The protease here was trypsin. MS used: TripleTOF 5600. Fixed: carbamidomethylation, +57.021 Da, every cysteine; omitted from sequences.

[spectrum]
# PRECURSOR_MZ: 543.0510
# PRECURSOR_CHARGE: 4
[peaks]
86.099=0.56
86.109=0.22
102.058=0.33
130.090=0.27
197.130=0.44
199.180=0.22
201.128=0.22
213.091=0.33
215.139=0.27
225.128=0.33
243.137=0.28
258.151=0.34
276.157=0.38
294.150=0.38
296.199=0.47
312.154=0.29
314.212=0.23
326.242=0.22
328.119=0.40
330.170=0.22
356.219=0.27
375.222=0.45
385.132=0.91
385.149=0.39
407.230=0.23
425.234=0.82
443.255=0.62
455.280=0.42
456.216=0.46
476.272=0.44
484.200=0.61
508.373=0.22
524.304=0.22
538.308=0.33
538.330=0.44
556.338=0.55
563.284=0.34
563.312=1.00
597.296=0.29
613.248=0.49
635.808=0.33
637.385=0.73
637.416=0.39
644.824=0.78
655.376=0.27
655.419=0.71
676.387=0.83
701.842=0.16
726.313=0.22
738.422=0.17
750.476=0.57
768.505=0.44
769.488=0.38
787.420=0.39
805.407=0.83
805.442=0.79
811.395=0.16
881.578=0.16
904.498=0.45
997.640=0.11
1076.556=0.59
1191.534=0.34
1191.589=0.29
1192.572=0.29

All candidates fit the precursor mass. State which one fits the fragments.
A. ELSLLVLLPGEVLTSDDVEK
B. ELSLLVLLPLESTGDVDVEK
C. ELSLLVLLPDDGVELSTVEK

C

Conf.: confident
Identified fragments: 563.312 -> y5, 676.387 -> y6, 425.234 -> b4-H2O, 805.442 -> y7, 644.824 -> y12^2+, 637.385 -> b6-H2O, 655.419 -> b6, 443.255 -> b4, 1076.556 -> y10, 750.476 -> b7-H2O, 86.099 -> L/I immonium, 556.338 -> b5, 613.248 -> int(PDDGVE), 296.199 -> int(LSL-H2O), 375.222 -> y3, 904.498 -> y8, 476.272 -> y4, 768.505 -> b7, 538.330 -> b5-H2O, 328.119 -> int(PDD), 787.420 -> y7-H2O, 276.157 -> y2, 258.151 -> y2-H2O, 213.091 -> int(PD), 225.128 -> b2-H2O, 635.808 -> y12-H2O^2+, 312.154 -> b3-H2O, 1191.589 -> y11, 243.137 -> b2, 130.090 -> y1-NH3, 215.139 -> a2, 314.212 -> int(LSL), 330.170 -> b3, 881.578 -> b8